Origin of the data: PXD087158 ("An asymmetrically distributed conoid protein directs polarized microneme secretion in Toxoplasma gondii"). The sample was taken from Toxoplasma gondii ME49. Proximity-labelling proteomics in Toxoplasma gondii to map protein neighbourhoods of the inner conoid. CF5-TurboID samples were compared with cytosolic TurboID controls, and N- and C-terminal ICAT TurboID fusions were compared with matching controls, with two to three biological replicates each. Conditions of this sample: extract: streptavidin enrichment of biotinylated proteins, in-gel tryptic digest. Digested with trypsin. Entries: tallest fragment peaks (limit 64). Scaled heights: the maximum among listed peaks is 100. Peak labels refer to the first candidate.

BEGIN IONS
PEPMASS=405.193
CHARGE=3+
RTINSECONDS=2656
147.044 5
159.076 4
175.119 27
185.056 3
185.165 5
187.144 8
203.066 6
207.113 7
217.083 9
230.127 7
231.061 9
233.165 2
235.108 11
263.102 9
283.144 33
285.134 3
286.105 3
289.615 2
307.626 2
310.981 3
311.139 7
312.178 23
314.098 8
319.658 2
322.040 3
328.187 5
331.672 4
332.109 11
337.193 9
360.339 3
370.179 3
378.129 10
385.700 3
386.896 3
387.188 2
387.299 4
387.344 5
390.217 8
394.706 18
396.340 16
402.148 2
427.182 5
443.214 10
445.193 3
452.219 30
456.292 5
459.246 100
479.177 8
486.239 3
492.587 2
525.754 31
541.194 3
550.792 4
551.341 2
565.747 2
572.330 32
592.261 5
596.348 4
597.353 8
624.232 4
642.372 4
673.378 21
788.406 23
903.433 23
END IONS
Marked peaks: 175.12 (y1), 312.18 (y2), 459.25 (y3), 230.13 (y3^2+), 572.33 (y4), 673.38 (y5), 337.19 (y5^2+), 788.41 (y6), 394.71 (y6^2+), 903.43 (y7), 452.22 (y7^2+), 525.75 (y8^2+), 311.14 (b2), 541.19 (b4), 328.19 (y5-H2O^2+), 385.70 (y6-H2O^2+), 443.21 (y7-H2O^2+), 624.23 (b5-H2O), 283.14 (a2), 203.07 (DD-CO internal), 217.08 (DT internal), 231.06 (DD internal), 235.11 (FD-CO internal), 263.10 (FD internal), 285.13 (FH internal), 314.10 (DDT-H2O internal), 332.11 (DDT internal), 378.13 (FDD internal), 445.19 (DDTI internal), 479.18 (FDDT internal)
What it could be:
* YFDDTIFHR (prob. 0.99)
Modified residues: none
Share of listed intensity explained: 78%
Bond coverage: 8 of 8
Protein: RING-type E3 ubiquitin transferase (TGME49_305940, A0A125YUW2)